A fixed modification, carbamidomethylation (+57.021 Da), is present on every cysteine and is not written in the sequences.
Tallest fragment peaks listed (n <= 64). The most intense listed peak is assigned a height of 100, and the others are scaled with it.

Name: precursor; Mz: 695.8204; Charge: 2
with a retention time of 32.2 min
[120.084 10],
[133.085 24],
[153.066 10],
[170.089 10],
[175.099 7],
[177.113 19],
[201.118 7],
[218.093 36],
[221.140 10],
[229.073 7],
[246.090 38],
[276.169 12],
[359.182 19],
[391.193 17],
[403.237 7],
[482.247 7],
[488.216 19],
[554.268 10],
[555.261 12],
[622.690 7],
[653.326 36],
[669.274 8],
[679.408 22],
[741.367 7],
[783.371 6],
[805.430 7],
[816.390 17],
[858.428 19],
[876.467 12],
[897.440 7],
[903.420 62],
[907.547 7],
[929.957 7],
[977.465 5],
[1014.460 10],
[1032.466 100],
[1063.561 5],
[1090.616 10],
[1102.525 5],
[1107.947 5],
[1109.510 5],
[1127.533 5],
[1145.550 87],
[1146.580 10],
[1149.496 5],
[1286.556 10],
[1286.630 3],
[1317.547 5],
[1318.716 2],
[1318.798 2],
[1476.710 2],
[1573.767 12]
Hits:
#1 NMLESYVYDTR | confident, 99%
PTMs: none
Elemental formula: C60H91N15O21S
Calculated monoisotopic mass: 1389.6235 Da
Backbone bonds with an ion: 7 of 10
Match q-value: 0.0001
Matched peaks:
276.169,y2
391.193,y3
653.326,y5
816.390,y6
903.420,y7
1032.466,y8
1145.550,y9
246.090,b2
488.216,b4
1014.460,y8-H2O
1127.533,y9-H2O
218.093,a2

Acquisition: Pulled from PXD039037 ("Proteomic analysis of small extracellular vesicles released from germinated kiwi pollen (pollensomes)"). Sample origin: Actinidia chinensis. Sample details: material: extracellular vesicles from pollen; treatment: germinated pollen; medium: germination medium (10% sucrose, boric acid, calcium nitrate). enzyme=trypsin. Spectra from TripleTOF 6600.